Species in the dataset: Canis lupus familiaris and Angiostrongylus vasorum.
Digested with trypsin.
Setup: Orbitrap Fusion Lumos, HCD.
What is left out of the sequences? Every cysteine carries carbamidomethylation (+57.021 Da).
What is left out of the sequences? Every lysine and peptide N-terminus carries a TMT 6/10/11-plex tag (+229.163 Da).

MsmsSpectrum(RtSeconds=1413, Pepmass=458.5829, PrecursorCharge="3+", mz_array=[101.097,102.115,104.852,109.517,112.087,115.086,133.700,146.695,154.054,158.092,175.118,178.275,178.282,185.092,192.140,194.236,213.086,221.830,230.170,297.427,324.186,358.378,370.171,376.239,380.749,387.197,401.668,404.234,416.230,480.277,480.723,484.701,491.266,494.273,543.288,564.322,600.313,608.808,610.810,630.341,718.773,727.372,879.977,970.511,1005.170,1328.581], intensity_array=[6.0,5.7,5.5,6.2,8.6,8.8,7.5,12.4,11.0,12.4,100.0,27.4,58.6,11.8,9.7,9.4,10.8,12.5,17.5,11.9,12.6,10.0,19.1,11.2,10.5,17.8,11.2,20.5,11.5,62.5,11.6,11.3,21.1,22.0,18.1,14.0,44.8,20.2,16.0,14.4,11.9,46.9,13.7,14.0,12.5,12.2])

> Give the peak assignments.
175.118 (y1); 387.197 (y3); 543.288 (y5); 727.372 (y7); 970.511 (y9); 404.234 (b2); 491.266 (b3); 324.186 (b4^2+); 416.230 (b6^2+); 494.273 (b8^2+); 600.313 (b10^2+); 158.092 (y1-NH3); 370.171 (y3-NH3); 630.341 (b4-NH3); 376.239 (a2); 185.092 (internal PS); 213.086 (internal PD); 112.087 (imm R-NH3); 230.170 (whole tag)

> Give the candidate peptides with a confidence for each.
SSSRPSGVPDR
Conf.: firm, 99%

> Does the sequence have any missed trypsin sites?
There are none.

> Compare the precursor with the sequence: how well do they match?
theoretical_mz=458.5827; error=+0.5 ppm.

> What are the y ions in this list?
y1, y3, y5, y7 and y9.